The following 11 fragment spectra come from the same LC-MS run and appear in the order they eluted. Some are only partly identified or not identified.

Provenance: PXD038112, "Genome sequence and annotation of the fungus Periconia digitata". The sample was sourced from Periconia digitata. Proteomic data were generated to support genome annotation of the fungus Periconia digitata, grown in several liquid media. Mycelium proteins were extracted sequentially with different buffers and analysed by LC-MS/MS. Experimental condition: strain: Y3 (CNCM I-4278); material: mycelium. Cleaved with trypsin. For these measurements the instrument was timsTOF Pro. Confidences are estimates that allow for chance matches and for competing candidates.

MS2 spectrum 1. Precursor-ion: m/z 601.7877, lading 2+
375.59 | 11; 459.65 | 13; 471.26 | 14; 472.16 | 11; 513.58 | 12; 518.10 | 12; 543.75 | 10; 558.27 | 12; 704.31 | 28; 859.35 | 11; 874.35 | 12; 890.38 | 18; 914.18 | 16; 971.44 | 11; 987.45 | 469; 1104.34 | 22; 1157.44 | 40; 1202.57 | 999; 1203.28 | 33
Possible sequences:
1) SKPWEAGGGEGK	favoured
Interpreted peaks: 558.27 -> y11++; 704.31 -> y8+; 890.38 -> y9+; 987.45 -> y10+; 1202.57 -> precursor+

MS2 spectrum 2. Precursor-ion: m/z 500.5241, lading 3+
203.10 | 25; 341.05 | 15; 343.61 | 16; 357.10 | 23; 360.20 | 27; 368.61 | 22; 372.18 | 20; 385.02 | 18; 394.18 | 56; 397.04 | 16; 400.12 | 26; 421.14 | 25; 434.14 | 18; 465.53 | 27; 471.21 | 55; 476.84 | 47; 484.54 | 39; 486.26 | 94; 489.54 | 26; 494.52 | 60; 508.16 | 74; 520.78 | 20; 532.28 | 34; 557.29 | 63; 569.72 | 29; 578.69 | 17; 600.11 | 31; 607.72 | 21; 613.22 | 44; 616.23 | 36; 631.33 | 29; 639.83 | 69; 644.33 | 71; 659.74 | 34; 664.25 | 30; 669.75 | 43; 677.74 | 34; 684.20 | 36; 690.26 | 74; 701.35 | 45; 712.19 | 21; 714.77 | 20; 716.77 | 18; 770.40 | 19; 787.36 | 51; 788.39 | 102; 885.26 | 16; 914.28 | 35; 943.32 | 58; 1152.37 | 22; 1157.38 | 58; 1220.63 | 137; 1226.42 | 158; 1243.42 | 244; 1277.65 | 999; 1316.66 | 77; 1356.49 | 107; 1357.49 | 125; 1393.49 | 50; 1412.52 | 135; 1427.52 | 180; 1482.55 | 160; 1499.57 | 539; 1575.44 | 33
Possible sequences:
1) AGQC[Carbamidomethyl]ELSGSAPNQK with an iron(III) ion in place of three protons (+52.911 Da) (unlocalised)	uncertain
Interpreted peaks: 494.52 -> precursor-H2O+++; 613.22 -> y11-H2O++; 644.33 -> y6+; 677.74 -> y12-NH3++; 684.20 -> a6+; 701.35 -> y7+; 712.19 -> b6+; 714.77 -> y13++; 788.39 -> y8+; 1226.42 -> y11-NH3+; 1499.57 -> precursor+

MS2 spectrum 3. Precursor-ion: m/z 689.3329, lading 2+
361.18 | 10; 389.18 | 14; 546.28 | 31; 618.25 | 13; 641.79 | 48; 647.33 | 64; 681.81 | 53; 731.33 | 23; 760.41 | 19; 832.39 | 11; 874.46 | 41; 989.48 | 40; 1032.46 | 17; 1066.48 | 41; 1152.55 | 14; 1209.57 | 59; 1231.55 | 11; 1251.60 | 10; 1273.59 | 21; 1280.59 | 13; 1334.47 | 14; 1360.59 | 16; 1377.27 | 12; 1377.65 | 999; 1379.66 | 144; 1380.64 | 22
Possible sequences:
1) PAGYDNITAEQAK	secure
Species: Periconia digitata
Interpreted peaks: 389.18 -> b4+; 546.28 -> y5+; 618.25 -> b6+; 647.33 -> y6+; 731.33 -> b7+; 760.41 -> y7+; 832.39 -> b8+; 874.46 -> y8+; 989.48 -> y9+; 1032.46 -> b10+; 1152.55 -> y10+; 1209.57 -> y11+; 1231.55 -> b12+; 1280.59 -> y12+; 1377.65 -> precursor+

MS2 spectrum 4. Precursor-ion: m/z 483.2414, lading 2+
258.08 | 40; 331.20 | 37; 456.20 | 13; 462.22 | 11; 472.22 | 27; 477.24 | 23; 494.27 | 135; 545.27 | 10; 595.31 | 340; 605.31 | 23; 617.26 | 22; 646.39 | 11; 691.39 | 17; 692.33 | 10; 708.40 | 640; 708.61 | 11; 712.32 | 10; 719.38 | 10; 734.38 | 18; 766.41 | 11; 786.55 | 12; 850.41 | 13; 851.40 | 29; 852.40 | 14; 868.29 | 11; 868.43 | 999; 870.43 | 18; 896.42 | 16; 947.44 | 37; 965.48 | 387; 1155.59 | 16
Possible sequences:
1) PC[Carbamidomethyl]LTYGVR	secure
Species: Periconia digitata
Interpreted peaks: 331.20 -> y3+; 472.22 -> b4+; 477.24 -> y4-NH3+; 494.27 -> y4+; 595.31 -> y5+; 617.26 -> b5-H2O+; 708.40 -> y6+; 850.41 -> y7-H2O+; 851.40 -> y7-NH3+; 868.43 -> y7+; 965.48 -> precursor+

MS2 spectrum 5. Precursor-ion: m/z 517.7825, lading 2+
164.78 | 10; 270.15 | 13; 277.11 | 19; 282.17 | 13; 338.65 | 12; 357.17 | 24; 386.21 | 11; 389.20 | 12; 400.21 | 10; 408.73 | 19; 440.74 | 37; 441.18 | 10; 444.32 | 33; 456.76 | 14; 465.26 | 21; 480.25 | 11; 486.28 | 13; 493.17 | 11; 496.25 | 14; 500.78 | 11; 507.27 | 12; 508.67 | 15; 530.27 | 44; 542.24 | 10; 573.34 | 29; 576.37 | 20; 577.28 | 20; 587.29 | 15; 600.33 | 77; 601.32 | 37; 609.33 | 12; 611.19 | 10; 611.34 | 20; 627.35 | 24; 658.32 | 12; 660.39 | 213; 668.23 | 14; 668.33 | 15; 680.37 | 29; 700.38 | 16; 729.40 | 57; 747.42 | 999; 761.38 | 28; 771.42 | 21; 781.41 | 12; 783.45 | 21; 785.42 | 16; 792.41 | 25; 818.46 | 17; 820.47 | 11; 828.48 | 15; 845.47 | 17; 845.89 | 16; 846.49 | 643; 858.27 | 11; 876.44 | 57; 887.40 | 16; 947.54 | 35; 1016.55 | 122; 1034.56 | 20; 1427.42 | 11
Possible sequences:
1) STVSSELLAK	secure
Species: Periconia digitata; Termini: one end was not made by the enzyme
Interpreted peaks: 270.15 -> b3-H2O+; 444.32 -> y4+; 465.26 -> y9-H2O++; 660.39 -> y6+; 747.42 -> y7+; 828.48 -> y8-H2O+; 846.49 -> y8+; 947.54 -> y9+; 1034.56 -> precursor+

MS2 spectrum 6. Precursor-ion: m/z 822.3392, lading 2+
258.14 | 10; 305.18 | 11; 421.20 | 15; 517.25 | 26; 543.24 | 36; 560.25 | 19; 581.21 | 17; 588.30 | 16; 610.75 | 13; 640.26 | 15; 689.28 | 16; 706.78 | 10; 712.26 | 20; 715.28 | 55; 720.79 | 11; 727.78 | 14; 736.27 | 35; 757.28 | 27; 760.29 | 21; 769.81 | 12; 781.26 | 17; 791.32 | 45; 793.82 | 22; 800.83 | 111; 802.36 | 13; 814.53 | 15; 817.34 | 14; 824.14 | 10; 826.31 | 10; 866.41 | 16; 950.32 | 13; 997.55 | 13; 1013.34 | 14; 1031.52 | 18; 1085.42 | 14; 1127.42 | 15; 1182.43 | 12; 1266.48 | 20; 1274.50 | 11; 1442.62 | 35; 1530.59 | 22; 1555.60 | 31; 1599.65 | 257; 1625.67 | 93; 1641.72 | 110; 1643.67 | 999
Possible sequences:
1) ITTEDPAAGFAPDTGK plus an iron(III) ion in place of three protons (+52.911 Da), site not determined	uncertain
Interpreted peaks: 305.18 -> y3+; 588.30 -> y6+; 715.28 -> y14++; 757.28 -> y15-NH3++; 781.26 -> b7+; 1031.52 -> y11+; 1127.42 -> b11+; 1530.59 -> y15+; 1643.67 -> precursor+

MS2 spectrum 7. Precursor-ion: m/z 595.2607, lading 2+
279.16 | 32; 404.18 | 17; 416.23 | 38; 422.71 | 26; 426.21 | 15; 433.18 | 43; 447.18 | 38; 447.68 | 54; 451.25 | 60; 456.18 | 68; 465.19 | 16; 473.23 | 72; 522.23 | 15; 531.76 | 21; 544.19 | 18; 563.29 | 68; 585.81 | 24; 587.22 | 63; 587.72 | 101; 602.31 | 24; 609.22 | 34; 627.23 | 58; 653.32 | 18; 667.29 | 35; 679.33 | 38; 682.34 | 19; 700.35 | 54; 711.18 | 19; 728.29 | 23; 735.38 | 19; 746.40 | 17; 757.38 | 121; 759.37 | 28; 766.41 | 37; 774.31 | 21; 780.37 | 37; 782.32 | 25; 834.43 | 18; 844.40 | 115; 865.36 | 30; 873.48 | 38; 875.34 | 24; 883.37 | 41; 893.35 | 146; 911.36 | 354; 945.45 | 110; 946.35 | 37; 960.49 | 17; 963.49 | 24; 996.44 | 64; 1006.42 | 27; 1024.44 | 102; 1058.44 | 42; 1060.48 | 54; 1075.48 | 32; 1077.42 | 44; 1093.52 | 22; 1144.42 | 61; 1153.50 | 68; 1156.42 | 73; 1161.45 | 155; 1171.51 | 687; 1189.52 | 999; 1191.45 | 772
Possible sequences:
1) EDTSGHFHIF	secure
Species: Periconia digitata; Termini: one end was not made by the enzyme
Interpreted peaks: 279.16 -> y2+; 416.23 -> y3+; 422.71 -> y7++; 447.18 -> b8-H2O++; 456.18 -> b8++; 473.23 -> y8++; 563.29 -> y4+; 609.22 -> b6-H2O+; 627.23 -> b6+; 700.35 -> y5+; 757.38 -> y6+; 774.31 -> b7+; 844.40 -> y7+; 883.37 -> a8+; 893.35 -> b8-H2O+; 911.36 -> b8+; 945.45 -> y8+; 1006.42 -> b9-H2O+; 1024.44 -> b9+; 1060.48 -> y9+; 1189.52 -> precursor+

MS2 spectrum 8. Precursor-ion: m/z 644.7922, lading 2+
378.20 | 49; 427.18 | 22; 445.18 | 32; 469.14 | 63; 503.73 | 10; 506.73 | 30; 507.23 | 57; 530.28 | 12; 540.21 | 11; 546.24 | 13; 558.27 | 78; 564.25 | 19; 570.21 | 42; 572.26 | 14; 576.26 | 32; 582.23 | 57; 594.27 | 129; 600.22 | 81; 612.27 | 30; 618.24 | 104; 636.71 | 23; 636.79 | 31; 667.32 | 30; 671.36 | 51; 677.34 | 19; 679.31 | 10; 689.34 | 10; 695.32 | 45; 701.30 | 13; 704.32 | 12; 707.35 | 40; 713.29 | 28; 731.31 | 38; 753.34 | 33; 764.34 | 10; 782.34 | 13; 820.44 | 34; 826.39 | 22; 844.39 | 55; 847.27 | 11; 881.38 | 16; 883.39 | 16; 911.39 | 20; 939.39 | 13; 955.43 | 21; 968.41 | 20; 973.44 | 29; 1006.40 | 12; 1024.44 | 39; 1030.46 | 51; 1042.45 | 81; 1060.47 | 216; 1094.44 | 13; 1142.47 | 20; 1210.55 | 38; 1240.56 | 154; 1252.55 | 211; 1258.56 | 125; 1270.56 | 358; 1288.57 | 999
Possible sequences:
1) DISELISEGSSK, carrying an aluminium ion in place of three protons (+23.958 Da) at an undetermined site	probable
Species: Periconia digitata
Interpreted peaks: 378.20 -> y4+; 469.14 -> b4+; 507.23 -> y5+; 576.26 -> y6-H2O+; 582.23 -> b5+; 594.27 -> y6+; 667.32 -> a6+; 689.34 -> y7-H2O+; 695.32 -> b6+; 707.35 -> y7+; 764.34 -> b7-H2O+; 782.34 -> b7+; 820.44 -> y8+; 911.39 -> b8+; 955.43 -> y9-H2O+; 968.41 -> b9+; 973.44 -> y9+; 1042.45 -> y10-H2O+; 1060.47 -> y10+; 1142.47 -> b11+; 1288.57 -> precursor+

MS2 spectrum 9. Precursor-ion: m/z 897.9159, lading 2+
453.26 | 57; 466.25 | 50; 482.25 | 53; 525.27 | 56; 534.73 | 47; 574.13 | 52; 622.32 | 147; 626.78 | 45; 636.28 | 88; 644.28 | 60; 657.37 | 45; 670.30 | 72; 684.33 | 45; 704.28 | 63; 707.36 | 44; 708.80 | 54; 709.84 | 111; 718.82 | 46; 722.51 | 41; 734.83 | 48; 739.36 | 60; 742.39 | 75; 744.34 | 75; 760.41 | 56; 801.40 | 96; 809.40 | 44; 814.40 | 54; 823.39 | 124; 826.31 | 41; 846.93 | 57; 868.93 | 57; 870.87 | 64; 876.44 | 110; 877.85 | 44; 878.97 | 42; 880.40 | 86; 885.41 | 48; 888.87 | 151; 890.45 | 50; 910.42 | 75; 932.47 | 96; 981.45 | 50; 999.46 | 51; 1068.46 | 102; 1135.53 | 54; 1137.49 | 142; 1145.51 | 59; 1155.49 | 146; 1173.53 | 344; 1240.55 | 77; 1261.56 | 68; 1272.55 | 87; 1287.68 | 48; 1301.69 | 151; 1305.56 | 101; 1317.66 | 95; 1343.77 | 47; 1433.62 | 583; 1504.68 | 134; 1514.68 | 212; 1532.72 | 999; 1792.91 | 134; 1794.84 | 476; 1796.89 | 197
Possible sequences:
1) ALHAEEFSNSSPYVIM	probable
Species: Periconia digitata; Termini: one end was not made by the enzyme
Interpreted peaks: 525.27 -> y4+; 534.73 -> b10-H2O++; 622.32 -> y5+; 626.78 -> b12-H2O++; 708.80 -> b13-NH3++; 814.40 -> b15-H2O++; 823.39 -> b15++; 885.41 -> b8+; 910.42 -> y8+; 981.45 -> b9-H2O+; 999.46 -> b9+; 1068.46 -> b10-H2O+; 1145.51 -> a11+; 1155.49 -> b11-H2O+; 1173.53 -> b11+; 1433.62 -> b13+; 1514.68 -> b14-H2O+; 1532.72 -> b14+

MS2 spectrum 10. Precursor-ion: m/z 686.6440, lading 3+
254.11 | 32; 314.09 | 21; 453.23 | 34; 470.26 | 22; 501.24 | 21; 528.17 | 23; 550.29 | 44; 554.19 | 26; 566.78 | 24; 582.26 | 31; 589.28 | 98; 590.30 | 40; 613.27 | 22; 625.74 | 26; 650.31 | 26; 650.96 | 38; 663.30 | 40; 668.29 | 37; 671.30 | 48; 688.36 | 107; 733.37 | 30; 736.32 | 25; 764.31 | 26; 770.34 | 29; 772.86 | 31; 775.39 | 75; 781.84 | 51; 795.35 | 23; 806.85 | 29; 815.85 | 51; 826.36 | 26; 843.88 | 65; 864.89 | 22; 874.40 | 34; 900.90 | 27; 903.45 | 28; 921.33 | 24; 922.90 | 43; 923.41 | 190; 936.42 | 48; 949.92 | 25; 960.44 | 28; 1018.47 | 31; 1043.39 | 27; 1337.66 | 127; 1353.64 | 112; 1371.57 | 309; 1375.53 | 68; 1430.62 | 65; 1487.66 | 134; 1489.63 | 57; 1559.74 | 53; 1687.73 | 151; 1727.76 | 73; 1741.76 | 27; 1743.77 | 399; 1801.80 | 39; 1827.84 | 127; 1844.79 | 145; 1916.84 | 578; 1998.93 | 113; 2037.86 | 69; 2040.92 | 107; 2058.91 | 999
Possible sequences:
1) QESVTKNKGPSVDDDFEY	outside chance
2) AAATGGAAGAGGALGSNSLDFLR, carrying an iron(III) ion in place of three protons (+52.911 Da) at an undetermined site	outside chance
Interpreted peaks for the leading candidate: 874.40 -> b16++

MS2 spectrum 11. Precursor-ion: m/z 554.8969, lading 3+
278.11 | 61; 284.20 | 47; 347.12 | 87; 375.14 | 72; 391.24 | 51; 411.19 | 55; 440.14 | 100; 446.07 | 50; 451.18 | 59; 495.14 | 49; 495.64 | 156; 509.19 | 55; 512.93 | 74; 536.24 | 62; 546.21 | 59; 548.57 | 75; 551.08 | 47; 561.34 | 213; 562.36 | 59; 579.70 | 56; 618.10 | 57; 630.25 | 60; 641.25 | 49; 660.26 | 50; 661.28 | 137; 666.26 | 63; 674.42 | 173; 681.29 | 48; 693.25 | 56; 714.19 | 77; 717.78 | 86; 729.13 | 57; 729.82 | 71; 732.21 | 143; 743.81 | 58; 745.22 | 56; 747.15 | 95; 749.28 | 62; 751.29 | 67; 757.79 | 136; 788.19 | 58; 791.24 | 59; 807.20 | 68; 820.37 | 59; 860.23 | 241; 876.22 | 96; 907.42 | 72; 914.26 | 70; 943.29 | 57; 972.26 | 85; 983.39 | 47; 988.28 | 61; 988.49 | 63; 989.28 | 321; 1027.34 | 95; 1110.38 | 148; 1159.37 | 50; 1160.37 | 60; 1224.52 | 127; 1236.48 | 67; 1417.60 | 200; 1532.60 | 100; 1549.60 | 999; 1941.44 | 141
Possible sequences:
1) IDNYDGEELGLLMK + an iron(III) ion in place of three protons (+52.911 Da) (site open)	probable
Species: Periconia digitata
Interpreted peaks: 284.20 -> internal-LGL; 391.24 -> y3+; 561.34 -> y5+; 674.42 -> y6+; 717.78 -> y12++; 860.23 -> b7+; 989.28 -> b8+; 1159.37 -> b10+; 1160.37 -> b10+ iso1; 1532.60 -> y13-NH3+; 1549.60 -> y13+